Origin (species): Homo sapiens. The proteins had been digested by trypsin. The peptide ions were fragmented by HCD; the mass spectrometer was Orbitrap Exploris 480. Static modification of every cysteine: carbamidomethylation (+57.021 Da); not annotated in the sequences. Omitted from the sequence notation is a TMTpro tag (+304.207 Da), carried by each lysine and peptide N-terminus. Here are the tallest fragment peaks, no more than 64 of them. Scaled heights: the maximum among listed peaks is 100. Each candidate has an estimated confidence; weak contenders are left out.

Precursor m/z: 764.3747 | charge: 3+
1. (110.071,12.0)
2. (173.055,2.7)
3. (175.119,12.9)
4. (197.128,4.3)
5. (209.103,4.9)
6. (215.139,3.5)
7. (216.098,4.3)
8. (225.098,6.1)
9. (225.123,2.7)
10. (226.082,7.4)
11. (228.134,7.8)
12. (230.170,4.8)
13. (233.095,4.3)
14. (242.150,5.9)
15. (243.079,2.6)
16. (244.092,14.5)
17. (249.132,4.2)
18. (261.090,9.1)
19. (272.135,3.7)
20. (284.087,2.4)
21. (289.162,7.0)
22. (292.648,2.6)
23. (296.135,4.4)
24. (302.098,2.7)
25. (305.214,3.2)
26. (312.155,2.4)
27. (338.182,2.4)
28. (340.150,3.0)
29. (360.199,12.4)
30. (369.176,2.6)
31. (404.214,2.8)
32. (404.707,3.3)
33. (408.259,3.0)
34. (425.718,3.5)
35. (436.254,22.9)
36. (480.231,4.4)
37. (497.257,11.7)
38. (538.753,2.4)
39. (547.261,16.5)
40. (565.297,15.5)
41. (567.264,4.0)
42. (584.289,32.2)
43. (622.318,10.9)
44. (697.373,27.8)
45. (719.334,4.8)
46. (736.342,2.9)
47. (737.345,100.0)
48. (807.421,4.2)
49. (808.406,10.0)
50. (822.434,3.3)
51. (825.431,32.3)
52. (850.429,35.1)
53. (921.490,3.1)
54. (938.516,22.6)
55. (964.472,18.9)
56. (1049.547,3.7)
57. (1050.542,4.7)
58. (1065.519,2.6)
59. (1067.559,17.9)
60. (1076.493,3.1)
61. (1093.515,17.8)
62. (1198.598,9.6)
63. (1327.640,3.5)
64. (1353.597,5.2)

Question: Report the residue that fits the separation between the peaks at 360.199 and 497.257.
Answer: The interval measures 137.058 and matches histidine (H), residue mass 137.059.

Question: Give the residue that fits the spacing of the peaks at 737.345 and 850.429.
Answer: The spacing of 113.084 matches leucine or isoleucine (L/I), whose residue mass is 113.084.

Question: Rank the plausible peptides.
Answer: MEGDLNEMEIQLSHANR - 0.99

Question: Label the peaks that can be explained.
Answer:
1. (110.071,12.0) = H immonium
2. (173.055,2.7) = int GD
3. (175.119,12.9) = y1
4. (197.128,4.3) = ?
5. (209.103,4.9) = int HA
6. (215.139,3.5) = ?
7. (216.098,4.3) = int NE-CO
8. (225.098,6.1) = int SH
9. (225.123,2.7) = ?
10. (226.082,7.4) = int NE-H2O
11. (228.134,7.8) = int LN
12. (230.170,4.8) = ?
13. (233.095,4.3) = int EM-CO
14. (242.150,5.9) = int IQ
15. (243.079,2.6) = int EM-H2O
16. (244.092,14.5) = int NE
17. (249.132,4.2) = y4(2+)
18. (261.090,9.1) = int EM
19. (272.135,3.7) = y2-NH3
20. (284.087,2.4) = int EGD-H2O
21. (289.162,7.0) = y2
22. (292.648,2.6) = y5(2+)
23. (296.135,4.4) = int SHA
24. (302.098,2.7) = int EGD
25. (305.214,3.2) = tag ion
26. (312.155,2.4) = ?
27. (338.182,2.4) = int LSH
28. (340.150,3.0) = ?
29. (360.199,12.4) = y3
30. (369.176,2.6) = ?
31. (404.214,2.8) = y7-H2O(2+)
32. (404.707,3.3) = y7-NH3(2+)
33. (408.259,3.0) = a1
34. (425.718,3.5) = ?
35. (436.254,22.9) = b1
36. (480.231,4.4) = y4-NH3
37. (497.257,11.7) = y4
38. (538.753,2.4) = ?
39. (547.261,16.5) = ?
40. (565.297,15.5) = b2
41. (567.264,4.0) = y5-NH3
42. (584.289,32.2) = y5
43. (622.318,10.9) = b3
44. (697.373,27.8) = y6
45. (719.334,4.8) = b4-H2O
46. (736.342,2.9) = ?
47. (737.345,100.0) = b4
48. (807.421,4.2) = y7-H2O
49. (808.406,10.0) = y7-NH3
50. (822.434,3.3) = a5
51. (825.431,32.3) = y7
52. (850.429,35.1) = b5
53. (921.490,3.1) = y8-NH3
54. (938.516,22.6) = y8
55. (964.472,18.9) = b6
56. (1049.547,3.7) = y9-H2O
57. (1050.542,4.7) = y9-H2O M+1
58. (1065.519,2.6) = a7
59. (1067.559,17.9) = y9
60. (1076.493,3.1) = b7-NH3
61. (1093.515,17.8) = b7
62. (1198.598,9.6) = y10
63. (1327.640,3.5) = y11
64. (1353.597,5.2) = b9